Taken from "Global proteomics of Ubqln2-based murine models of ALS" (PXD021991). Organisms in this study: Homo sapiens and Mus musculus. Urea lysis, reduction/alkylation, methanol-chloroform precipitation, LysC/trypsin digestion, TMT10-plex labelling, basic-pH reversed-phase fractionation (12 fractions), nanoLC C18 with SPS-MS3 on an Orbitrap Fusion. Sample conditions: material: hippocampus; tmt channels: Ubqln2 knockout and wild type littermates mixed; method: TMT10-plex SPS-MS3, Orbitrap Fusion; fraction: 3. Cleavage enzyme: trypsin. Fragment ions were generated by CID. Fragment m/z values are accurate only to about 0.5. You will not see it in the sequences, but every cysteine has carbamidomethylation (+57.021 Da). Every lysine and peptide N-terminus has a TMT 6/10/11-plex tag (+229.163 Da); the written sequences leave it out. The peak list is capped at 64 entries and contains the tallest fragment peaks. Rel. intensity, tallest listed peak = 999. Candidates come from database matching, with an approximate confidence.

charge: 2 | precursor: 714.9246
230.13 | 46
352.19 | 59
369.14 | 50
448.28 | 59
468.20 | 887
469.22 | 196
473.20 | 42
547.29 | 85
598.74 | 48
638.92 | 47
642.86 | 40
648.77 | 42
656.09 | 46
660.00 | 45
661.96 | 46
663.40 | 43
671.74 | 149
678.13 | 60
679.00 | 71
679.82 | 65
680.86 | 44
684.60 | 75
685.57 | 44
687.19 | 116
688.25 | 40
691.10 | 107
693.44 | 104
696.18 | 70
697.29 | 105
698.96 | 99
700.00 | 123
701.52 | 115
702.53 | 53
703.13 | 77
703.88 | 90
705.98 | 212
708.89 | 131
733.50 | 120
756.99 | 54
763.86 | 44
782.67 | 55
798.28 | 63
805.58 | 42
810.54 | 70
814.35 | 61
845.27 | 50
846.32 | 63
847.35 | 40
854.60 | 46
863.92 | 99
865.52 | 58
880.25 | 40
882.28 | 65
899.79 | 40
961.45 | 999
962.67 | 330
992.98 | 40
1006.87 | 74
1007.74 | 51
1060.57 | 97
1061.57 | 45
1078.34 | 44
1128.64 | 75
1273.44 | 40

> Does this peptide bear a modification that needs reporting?
No, there is none to report.

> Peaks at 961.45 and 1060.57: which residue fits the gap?
A difference of 99.12 is observed; it matches valine (V), residue mass 99.07.

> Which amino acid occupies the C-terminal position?
Arginine (R).

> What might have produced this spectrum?
* AFVSVLDVPPR | almost certain, 99%

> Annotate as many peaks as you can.
961.45 [b7+], 468.20 [y4+], 705.98 [p-H2O++], 469.22 [y4+ isotope], 733.50 [b5+], 1060.57 [b8+], 547.29 [b3+], 1128.64 [y10+], 448.28 [b2+], 352.19 [y3-NH3+], 865.52 [y8-NH3+], 369.14 [y3+], 1061.57 [b8+ isotope]

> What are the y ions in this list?
y3, y4 and y10.